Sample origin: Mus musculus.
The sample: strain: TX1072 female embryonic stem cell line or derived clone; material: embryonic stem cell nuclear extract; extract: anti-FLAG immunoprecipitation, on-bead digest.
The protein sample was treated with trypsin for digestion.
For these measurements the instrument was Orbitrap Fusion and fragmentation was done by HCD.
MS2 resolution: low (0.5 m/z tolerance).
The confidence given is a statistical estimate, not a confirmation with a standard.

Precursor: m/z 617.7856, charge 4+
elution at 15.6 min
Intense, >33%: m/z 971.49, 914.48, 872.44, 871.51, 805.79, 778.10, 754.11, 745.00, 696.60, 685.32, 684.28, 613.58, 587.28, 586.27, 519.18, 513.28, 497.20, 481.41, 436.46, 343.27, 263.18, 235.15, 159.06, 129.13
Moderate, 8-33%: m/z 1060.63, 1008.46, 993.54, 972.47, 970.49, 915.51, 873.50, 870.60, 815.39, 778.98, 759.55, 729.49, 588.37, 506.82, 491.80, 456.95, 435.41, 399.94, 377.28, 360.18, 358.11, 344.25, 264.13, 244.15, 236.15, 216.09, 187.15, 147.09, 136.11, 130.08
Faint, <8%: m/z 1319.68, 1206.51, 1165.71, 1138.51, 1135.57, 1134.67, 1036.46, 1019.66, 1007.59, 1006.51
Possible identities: {"WEQKENVPPGPEAC(+31.99)SVHQEGSK": "uncertain"}
Peak identities: 129.13 is y1-H2O, 147.09 is y1, 159.06 is imm. W, 216.09 is y2-H2O, 343.27 is y6++, 435.41 is y12+++, 436.46 is y8++, 519.18 is y15+++, 613.58 is precursor-H2O++++, 696.60 is b12++, 729.49 is y14++, 778.10 is y15++, 815.39 is b6, 871.51 is y8, 914.48 is b7, 915.51 is b7 isotope, 993.54 is b8-H2O, 1006.51 is y9, 1165.71 is b10, 1206.51 is y11